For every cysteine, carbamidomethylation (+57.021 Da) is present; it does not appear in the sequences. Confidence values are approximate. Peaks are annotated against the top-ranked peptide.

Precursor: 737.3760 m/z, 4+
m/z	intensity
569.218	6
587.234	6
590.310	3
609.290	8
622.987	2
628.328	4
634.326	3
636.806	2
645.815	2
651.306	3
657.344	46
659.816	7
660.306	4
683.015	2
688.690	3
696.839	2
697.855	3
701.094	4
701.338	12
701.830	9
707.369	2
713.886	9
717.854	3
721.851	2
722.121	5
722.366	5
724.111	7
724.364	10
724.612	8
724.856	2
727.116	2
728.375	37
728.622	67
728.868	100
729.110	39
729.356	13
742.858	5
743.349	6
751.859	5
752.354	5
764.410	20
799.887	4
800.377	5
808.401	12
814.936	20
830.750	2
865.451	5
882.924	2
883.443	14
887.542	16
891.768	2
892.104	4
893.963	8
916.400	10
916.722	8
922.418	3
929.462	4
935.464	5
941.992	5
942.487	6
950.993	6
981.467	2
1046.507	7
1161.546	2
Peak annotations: none made
Peptide call: no confident match
Measured neutral mass: 2945.475 Da

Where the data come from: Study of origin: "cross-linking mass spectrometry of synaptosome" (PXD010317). Species sampled: Mus musculus. Sample details: run type: fraction series; strain: C57BL/6; material: cerebellum; extract: synaptosome fraction; treatment: DSSO cross-linking; fraction: SCX fraction 17. Proteolysis was carried out with trypsin. Instrument: LTQ Orbitrap Elite; fragmentation: CID.